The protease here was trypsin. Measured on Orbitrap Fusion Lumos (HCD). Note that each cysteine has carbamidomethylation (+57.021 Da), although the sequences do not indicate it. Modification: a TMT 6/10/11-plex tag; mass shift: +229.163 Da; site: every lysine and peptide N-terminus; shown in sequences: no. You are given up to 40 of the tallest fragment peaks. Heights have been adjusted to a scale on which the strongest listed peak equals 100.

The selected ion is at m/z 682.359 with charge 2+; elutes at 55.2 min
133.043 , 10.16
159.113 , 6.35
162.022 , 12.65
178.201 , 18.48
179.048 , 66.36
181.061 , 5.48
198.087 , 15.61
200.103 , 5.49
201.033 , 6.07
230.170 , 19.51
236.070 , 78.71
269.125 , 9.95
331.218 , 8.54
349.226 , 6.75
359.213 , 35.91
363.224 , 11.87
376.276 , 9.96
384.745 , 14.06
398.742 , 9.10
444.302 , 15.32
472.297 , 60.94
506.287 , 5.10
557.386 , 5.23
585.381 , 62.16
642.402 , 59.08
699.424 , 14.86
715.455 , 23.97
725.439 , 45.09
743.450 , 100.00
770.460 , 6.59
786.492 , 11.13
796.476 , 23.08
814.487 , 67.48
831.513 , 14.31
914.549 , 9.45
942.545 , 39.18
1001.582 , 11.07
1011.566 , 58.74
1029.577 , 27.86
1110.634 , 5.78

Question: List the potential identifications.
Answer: EILGTAQSVGC
Certainty: 99%

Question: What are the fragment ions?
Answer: 743.450 b5 | 236.070 y2 | 814.487 b6 | 179.048 y1 | 585.381 b3 | 472.297 b2 | 642.402 b4 | 1011.566 b8-H2O | 725.439 b5-H2O | 942.545 b7 | 359.213 b1 | 1029.577 b8 | 715.455 a5 | 796.476 b6-H2O | 230.170 intact tag | 444.302 a2 | 786.492 a6 | 1001.582 a8 | 133.043 imm. C(cam) | 914.549 a7 | 331.218 a1 | 1110.634 b9-H2O | 200.103 internal AQ | 557.386 a3

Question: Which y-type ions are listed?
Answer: y1 and y2.

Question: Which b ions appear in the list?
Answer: b1, b2, b3, b4, b5, b6, b7 and b8.

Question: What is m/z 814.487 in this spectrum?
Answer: That peak, m/z 814.487, is b6: the first 6 residues (EILGTA), charge 1+.